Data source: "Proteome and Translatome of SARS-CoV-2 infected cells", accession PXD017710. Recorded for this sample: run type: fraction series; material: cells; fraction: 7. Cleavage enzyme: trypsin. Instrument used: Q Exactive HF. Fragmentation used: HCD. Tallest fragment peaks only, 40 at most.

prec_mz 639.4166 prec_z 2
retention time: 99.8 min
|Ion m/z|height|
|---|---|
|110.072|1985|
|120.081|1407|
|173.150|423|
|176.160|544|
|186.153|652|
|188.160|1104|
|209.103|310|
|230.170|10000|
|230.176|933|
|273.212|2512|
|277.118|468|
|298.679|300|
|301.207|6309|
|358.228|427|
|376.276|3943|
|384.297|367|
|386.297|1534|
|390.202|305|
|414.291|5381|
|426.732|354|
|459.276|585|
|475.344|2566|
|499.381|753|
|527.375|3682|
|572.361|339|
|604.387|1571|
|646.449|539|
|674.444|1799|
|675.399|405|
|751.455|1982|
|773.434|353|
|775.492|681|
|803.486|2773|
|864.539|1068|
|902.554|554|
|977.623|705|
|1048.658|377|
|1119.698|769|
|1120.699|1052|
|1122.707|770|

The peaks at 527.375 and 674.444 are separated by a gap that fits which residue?
The gap is 147.069, which matches phenylalanine (F), residue mass 147.068.

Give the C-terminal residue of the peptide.
It is lysine (K).

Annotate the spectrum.
- tag ion, 230.170
- b(1), 301.207
- b(2), 414.291
- y(1), 376.276
- b(3), 527.375
- b(5), 803.486
- y(2), 475.344
- a(1), 273.212
- y(4), 751.455
- b(4), 674.444
- y(3), 604.387
- a(2), 386.297
- imm F, 120.081
- y(5), 864.539
- a(3), 499.381
- y(6), 977.623
- a(5), 775.492
- b(6), 902.554
- a(4), 646.449
- FE internal, 277.118
- LFE internal, 390.202

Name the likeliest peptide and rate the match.
1. (+229.16)-ALLFEVK(+229.16): 99%

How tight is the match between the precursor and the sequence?
A theoretical m/z of 639.4153 puts the error at +2.0 ppm.

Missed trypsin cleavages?
No missed cleavages.

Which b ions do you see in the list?
b1, b2, b3, b4, b5 and b6.

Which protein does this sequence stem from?
Nucleoside diphosphate phosphatase ENTPD5 (ENTPD5, O75356), residues 143 to 149.